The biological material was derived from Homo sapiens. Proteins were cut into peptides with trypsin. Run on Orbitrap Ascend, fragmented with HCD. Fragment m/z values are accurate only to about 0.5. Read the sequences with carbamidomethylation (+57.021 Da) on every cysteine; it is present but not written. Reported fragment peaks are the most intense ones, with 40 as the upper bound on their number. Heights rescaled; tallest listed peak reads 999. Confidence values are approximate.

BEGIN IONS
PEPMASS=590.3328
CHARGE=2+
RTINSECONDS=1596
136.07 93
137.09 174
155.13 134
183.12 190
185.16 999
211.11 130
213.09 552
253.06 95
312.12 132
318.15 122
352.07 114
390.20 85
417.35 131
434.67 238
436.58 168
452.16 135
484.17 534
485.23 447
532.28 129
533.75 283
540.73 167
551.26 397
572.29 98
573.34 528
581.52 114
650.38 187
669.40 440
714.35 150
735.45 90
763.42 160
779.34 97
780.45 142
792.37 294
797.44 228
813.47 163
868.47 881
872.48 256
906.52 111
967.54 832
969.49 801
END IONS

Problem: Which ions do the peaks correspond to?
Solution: 185.16 -> a2; 868.47 -> y7; 967.54 -> y8; 213.09 -> b2; 484.17 -> y8^2+; 669.40 -> y5; 434.67 -> y7^2+; 797.44 -> y6; 137.09 -> y1-18; 540.73 -> y9^2+; 763.42 -> b7; 780.45 -> y6-17; 155.13 -> y1; 312.12 -> b3; 417.35 -> y3; 532.28 -> y4; 318.15 -> y2; 581.52 -> prec-18^2+; 136.07 -> Imm-Y; 735.45 -> a7

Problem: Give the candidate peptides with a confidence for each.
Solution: VLVAQHDVYK(+8) (prob. 99%)

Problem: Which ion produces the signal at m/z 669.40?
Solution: m/z 669.40 represents y5, namely the last 5 residues (HDVYK), charge 1+.